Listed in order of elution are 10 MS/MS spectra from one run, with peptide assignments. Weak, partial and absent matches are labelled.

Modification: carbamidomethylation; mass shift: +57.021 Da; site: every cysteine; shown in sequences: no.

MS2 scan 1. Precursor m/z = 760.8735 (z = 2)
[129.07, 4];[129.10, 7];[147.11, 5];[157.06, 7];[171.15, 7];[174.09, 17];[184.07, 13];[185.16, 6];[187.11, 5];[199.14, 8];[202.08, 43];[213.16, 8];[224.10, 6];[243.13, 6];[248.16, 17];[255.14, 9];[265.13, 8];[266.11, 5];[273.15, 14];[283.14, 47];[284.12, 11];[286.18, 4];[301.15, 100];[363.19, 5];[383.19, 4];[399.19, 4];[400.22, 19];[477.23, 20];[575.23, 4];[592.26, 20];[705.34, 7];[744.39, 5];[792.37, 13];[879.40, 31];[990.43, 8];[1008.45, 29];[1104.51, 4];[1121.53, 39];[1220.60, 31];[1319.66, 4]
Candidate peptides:
1) NSVVLESSIDNDTK (confidence 99%)
Order not shown by the fragments: N1-S2
Assigned peaks: b3 (301.15), b3-H2O (283.14), b2 (202.08), y10 (1121.53), y8 (879.40), y11 (1220.60), y9 (1008.45), y4 (477.23), y5 (592.26), b4 (400.22), a2 (174.09), y2 (248.16), a3 (273.15), b2-H2O (184.07), y7 (792.37), b3-NH3 (284.12), y9-H2O (990.43), int. VL (213.16), int. VV (199.14), y6 (705.34), int. VV-CO (171.15), y1-H2O (129.10), int. VL-CO (185.16), int. LE (243.13), y3 (363.19), int. SV (187.11), y1 (147.11), int. SVV (286.18), y10-NH3 (1104.51), b4-NH3 (383.19), y5-NH3 (575.23), y12 (1319.66)

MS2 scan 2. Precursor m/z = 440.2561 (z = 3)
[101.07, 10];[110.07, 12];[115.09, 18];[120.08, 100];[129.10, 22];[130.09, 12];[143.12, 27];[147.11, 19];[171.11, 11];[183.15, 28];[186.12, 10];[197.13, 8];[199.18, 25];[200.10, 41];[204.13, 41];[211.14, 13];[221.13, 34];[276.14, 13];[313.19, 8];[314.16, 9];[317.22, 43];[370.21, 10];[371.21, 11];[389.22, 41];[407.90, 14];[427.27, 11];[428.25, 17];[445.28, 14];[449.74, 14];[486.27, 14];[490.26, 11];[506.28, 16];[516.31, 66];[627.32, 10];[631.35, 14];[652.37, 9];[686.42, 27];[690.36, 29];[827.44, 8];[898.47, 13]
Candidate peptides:
1) M[+15.9949]KLPFGIAQIGK (confidence 99%)
Order not shown by the fragments: M1-K2
Assigned peaks: imm. F (120.08), y5 (516.31), y3 (317.22), b3 (389.22), int. AQ (200.10), y2 (204.13), b6 (690.36), int. LP-CO (183.15), int. GI-CO (143.12), y7 (686.42), y1-H2O (129.10), y1 (147.11), y4-NH3 (428.25), y4 (445.28), b4 (486.27), b2 (276.14), int. LP (211.14), y1-NH3 (130.09), b3-H2O (371.21), int. GI (171.11), y4-H2O (427.27), imm. Q (101.07), int. GIAQ (370.21), y2-H2O (186.12), int. IAQ (313.19)

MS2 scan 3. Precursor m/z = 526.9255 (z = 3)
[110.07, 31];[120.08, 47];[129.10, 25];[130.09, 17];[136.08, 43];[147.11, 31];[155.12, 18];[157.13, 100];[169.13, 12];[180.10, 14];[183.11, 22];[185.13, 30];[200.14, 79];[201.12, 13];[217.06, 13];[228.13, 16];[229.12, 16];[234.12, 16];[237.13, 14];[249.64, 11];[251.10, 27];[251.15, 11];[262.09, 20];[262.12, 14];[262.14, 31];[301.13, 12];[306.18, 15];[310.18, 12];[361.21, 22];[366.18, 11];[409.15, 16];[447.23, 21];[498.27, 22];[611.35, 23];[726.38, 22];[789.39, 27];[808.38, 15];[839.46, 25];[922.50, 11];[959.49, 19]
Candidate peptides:
1) ALM[+15.9949]NFM[+15.9949]LDLHVDK (confidence 99%)
Order not shown by the fragments: A1-L2, M3-M6
Assigned peaks: a2 (157.13), imm. F (120.08), y1 (147.11), imm. H (110.07), y2 (262.14), b2 (185.13), y1-H2O (129.10), y7 (839.46), y5 (611.35), y4 (498.27), y6 (726.38), y3 (361.21), int. M[+15.9949]N (262.09), y1-NH3 (130.09), int. LD (229.12), int. NF-CO (234.12), int. M[+15.9949]NF (409.15), y5^2 (306.18), int. HV (237.13), int. NF (262.12), int. LD-CO (201.12), int. LH (251.15), y4^2 (249.64), y8-CH4SO (922.50), int. DLH (366.18)

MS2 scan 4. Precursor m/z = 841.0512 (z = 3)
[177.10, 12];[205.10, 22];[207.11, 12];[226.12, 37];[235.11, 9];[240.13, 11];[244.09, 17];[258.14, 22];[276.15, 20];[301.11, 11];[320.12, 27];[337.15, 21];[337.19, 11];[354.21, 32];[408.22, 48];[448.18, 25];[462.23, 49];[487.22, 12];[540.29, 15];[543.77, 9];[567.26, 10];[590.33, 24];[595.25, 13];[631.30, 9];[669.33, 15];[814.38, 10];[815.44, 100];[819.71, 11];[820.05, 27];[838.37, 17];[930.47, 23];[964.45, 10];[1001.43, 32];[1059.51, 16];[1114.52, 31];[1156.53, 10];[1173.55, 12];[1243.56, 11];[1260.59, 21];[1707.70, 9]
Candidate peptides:
1) FGDQFKDYLM[+15.9949]SNEDPQKWEK (confidence 99%)
Order not shown by the fragments: F1-G2, K6-D7, P15-Q16, E19-K20
Assigned peaks: y6 (815.44), y3 (462.23), y6^2 (408.22), int. PQ (226.12), b8 (1001.43), int. PQK (354.21), b9 (1114.52), prec-CH4SO^3+i (820.05), b3 (320.12), b4 (448.18), y4 (590.33), y7 (930.47), y2-H2O (258.14), b2 (205.10), y10 (1260.59), y2 (276.15), int. DQ (244.09), b7 (838.37), y8 (1059.51), int. PQKW (540.29), int. PQKWE (669.33), b5 (595.25), y9 (1173.55), a2 (177.10), int. GDQ (301.11), prec-CH4SO^3 (819.71), y9-NH3 (1156.53), a5 (567.26)

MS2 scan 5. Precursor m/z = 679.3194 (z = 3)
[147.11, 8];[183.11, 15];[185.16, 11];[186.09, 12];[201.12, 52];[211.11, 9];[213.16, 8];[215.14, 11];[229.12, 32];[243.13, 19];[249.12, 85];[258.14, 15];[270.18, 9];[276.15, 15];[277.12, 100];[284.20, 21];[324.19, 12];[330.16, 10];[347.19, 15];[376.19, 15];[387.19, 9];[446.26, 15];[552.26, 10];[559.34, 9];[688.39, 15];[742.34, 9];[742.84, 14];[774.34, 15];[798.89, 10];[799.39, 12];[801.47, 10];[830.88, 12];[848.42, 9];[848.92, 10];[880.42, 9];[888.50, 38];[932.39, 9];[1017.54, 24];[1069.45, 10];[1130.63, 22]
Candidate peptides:
1) FEVLGLLM[+15.9949]HCMHFEEK (confidence 50%)
2) FEVLGLLMHCM[+15.9949]HFEEK (confidence 40%)
Too few site-determining ions to place the modification firmly.
Assigned peaks under the best match: b2 (277.12), a2 (249.12), int. LGL (284.20), y2-H2O (258.14), b3 (376.19), y2 (276.15), y12^2 (774.34), b12^2 (742.84), y13-CH4SO^2+i (799.39), y13^2 (830.88), int. VL-CO (185.16), y14-CH4SO^2+i (848.92), y13-CH4SO^2 (798.89), y4 (552.26), int. VLG (270.18), y3-H2O (387.19), y12-CH4SO^2 (742.34), y14^2 (880.42), y14-CH4SO^2 (848.42), y1 (147.11), int. VL (213.16)
Apparently also in the isolation window: EVLESLEIVAEK (2+, m/z 679.87): b2 (229.12), y3 (347.19), y4 (446.26), y5 (559.34), y6 (688.39), y7 (801.47), y8 (888.50), y9 (1017.54), y10 (1130.63)

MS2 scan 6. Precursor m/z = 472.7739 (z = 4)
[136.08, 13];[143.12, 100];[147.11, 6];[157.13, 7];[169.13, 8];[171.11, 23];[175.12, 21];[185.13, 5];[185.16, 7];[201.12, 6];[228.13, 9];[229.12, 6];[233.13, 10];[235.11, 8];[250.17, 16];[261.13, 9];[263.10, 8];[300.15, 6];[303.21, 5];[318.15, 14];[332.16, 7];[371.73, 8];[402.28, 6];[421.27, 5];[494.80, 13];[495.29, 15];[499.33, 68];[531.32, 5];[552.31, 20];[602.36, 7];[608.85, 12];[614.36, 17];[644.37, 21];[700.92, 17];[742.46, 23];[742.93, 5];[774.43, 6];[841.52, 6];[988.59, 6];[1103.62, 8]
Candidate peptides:
1) GIGLM[+15.9949]LAIDFVKDPVKR (confidence 99%)
Order not shown by the fragments: G1-I2
Assigned peaks: a2 (143.12), y4 (499.33), b2 (171.11), y6 (742.46), y11^2 (644.37), y1 (175.12), y9^2 (552.31), y5 (614.36), y12^2 (700.92), y4^2 (250.17), int. GLM[+15.9949] (318.15), y8^2 (494.80), y10^2 (608.85), int. LM[+15.9949]-CO (233.13), int. LM[+15.9949] (261.13), b3 (228.13), int. DF-CO (235.11), y9 (1103.62), y6^2 (371.73), int. DF (263.10), int. LA-CO (157.13), int. M[+15.9949]LA (332.16), y13^2 (774.43), y8 (988.59), y7 (841.52), int. ID-CO (201.12), y3 (402.28), int. ID (229.12), int. AID (300.15), y7^2 (421.27), int. LA (185.13), y2 (303.21)

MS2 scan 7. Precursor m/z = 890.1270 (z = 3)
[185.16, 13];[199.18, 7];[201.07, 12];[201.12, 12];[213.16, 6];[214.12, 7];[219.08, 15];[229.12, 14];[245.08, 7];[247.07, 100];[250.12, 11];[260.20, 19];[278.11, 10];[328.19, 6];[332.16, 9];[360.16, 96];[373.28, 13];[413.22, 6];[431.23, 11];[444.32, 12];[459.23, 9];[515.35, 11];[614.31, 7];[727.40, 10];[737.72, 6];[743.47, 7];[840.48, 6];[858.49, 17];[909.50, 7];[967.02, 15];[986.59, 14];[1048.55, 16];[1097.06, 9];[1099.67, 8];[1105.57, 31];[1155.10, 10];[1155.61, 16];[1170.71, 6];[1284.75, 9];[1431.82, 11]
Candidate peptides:
1) MDLVNYDEEKFNALKDEVAALIK (confidence 99%)
Order not shown by the fragments: M1-D2, E8-K10, E17-V18, I22-K23
Assigned peaks: b2 (247.07), b3 (360.16), y19^2 (1105.57), y2 (260.20), y8 (858.49), y20^2+i (1155.61), y18^2 (1048.55), a2 (219.08), y17^2 (967.02), y9 (986.59), int. DL (229.12), y3 (373.28), int. LV-CO (185.16), int. DL-CO (201.12), y4 (444.32), int. NY-CO (250.12), y13 (1431.82), a4 (431.23), y5 (515.35), int. NY (278.11), y20^2 (1155.10), a3 (332.16), y12 (1284.75), b4 (459.23), y19-NH3^2 (1097.06), y10 (1099.67), y16^2 (909.50), int. DE (245.08), int. VN (214.12), y7 (743.47), y11 (1170.71), int. LV (213.16), int. DLV (328.19), y8-H2O (840.48)

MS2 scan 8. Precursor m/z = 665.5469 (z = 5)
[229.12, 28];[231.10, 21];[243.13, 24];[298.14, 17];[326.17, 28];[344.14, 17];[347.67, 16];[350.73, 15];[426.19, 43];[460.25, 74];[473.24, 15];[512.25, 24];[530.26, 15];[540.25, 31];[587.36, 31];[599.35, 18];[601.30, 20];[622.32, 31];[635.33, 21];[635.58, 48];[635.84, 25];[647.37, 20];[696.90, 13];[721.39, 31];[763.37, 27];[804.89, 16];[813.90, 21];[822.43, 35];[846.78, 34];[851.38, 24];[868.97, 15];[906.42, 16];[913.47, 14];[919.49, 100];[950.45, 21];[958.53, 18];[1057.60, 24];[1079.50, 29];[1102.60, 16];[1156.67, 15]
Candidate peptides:
1) ETLLEEAPEAYKDVDEVVHVVEELGLNRK (confidence 90%)
Order not shown by the fragments: E1-T2, L3-E5, E6-A7, P8-V17, G25-K29
Assigned peaks: y22^3 (846.78), y5 (587.36), b3-H2O (326.17), y9 (1057.60), b2 (231.10), y11^2 (647.37), y8 (958.53), int. EAP (298.14), int. VDE (344.14), y10 (1156.67), y6^2 (350.73), y24^3 (913.47), y12^2 (696.90)

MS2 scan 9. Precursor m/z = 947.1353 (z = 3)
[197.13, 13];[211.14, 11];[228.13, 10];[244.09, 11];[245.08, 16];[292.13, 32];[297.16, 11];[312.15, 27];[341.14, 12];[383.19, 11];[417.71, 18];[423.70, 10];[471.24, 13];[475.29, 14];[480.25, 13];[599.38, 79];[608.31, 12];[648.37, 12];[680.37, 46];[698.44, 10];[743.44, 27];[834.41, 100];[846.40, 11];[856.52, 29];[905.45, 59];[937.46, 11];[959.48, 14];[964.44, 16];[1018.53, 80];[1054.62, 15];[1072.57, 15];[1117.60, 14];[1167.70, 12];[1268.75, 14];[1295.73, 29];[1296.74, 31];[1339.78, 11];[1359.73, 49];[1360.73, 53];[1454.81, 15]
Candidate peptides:
1) IAADEM[+15.9949]FGLSIDELNSVLAPENYVGR (confidence 60%)
Assigned peaks: y7 (834.41), y9 (1018.53), y8 (905.45), y7^2 (417.71), b9 (964.44), y10 (1117.60), int. IDEL (471.24), int. PEN (341.14), y5 (608.31)

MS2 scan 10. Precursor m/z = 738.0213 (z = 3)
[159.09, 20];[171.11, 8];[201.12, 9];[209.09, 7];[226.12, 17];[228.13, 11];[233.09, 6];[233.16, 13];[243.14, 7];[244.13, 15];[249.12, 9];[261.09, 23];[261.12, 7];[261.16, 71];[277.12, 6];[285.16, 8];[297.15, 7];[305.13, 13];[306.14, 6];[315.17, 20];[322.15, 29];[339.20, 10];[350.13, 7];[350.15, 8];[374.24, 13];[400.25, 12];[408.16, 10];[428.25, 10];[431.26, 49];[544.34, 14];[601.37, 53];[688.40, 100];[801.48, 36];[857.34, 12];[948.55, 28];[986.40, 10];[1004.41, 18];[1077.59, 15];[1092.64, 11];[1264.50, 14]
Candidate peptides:
1) WYEGYTGFMEFLSGLGINK (confidence 99%)
Order not shown by the fragments: W1-Y2, E3-G7, N18-K19
Assigned peaks: y7 (688.40), y2 (261.16), y6 (601.37), y4 (431.26), y8 (801.48), a2 (322.15), y9 (948.55), int. ME (261.09), int. SGLG (315.17), imm. W (159.09), b8 (1004.41), y2-NH3 (244.13), y10 (1077.59), y5 (544.34), b10 (1264.50), y3 (374.24), b7 (857.34), int. IN (228.13), b8-H2O (986.40), int. FME (408.16), int. EF-CO (249.12), int. LS (201.12), int. GL (171.11), b2 (350.15), int. GIN (285.16), y2-H2O (243.14), int. ME-CO (233.09), int. TGF (306.14), int. EF (277.12)

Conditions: Sample conditions: organism: SEM1b microbial consortium (Ruminiclostridium thermocellum, Coprothermobacter proteolyticus, Methanothermobacter thermautotrophicus and others); material: cells from culture; medium: spruce cellulose medium; time: 18 h. Peptides were generated by digestion with trypsin. Which instrument and fragmentation? Q Exactive and HCD.